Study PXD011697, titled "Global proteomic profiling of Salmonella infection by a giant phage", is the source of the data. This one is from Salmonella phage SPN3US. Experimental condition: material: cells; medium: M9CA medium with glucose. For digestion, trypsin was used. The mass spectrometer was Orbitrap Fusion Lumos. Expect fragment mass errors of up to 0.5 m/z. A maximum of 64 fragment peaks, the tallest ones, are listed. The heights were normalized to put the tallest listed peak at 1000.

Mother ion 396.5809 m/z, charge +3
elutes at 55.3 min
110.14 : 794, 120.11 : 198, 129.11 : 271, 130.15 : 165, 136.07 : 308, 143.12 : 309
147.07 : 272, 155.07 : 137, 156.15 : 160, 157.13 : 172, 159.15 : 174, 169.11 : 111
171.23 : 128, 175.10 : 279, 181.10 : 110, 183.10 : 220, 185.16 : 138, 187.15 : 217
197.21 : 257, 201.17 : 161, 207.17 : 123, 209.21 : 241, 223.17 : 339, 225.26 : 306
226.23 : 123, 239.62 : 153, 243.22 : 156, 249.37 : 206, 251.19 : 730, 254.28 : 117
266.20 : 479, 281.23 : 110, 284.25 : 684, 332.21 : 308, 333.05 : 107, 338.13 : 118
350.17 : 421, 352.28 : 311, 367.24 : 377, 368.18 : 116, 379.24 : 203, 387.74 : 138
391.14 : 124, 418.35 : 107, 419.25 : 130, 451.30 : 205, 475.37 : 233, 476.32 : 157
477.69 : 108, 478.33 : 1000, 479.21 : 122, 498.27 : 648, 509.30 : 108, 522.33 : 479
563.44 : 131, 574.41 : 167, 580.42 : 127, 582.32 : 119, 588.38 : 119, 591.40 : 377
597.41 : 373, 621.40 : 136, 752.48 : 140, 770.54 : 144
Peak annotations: 110.14 H immonium, 129.11 y1-H2O, 147.07 y1, 223.17 a2, 251.19 b2, 266.20 y2-H2O, 284.25 y2, 332.21 b3-H2O, 350.17 b3, 379.24 y3-H2O, 478.33 b4, 479.21 b4 isotope, 498.27 y4, 591.40 b5, 597.41 y5
Putative peptide: HLVQIVTIHK
How sure: secure
Backbone bonds with an ion: 7 of 9
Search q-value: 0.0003
Precursor neutral mass: 1186.721 Da